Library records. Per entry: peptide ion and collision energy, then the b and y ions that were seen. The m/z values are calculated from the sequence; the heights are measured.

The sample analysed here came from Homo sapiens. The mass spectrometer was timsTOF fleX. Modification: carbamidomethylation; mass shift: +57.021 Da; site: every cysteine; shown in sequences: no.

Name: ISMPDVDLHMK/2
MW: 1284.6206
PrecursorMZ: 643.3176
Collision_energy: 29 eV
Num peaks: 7
643.312 100 b6
643.323 54 y5
857.419 14 y7
954.471 37 y8
1085.512 20 y9
1139.522 64 b10
1172.544 15 y10

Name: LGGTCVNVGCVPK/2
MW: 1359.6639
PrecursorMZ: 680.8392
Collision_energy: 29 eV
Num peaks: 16
244.166 90 y2
329.182 45 b4
343.234 97 y3
489.213 90 b5
560.286 68 y5
588.281 57 b6
659.354 60 y6
773.397 74 y7
801.392 100 b8
858.414 72 b9
872.466 40 y8
1032.496 62 y9
1117.513 50 b11
1133.544 53 y10
1190.566 57 y11
1247.587 11 y12

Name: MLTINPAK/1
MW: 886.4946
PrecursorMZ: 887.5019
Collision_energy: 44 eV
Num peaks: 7
315.203 35 y3
346.180 24 b3
429.246 40 y4
459.264 44 b4
542.330 7 y5
573.307 100 b5
643.377 34 y6

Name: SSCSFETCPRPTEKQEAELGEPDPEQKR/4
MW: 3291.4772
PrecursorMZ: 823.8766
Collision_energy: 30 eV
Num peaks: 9
335.102 100 b3
435.227 82 y7++
528.259 27 y9++
569.202 50 b5
657.368 43 y5
799.293 48 b7
813.392 90 y14++
869.448 54 y7
1318.566 58 b23++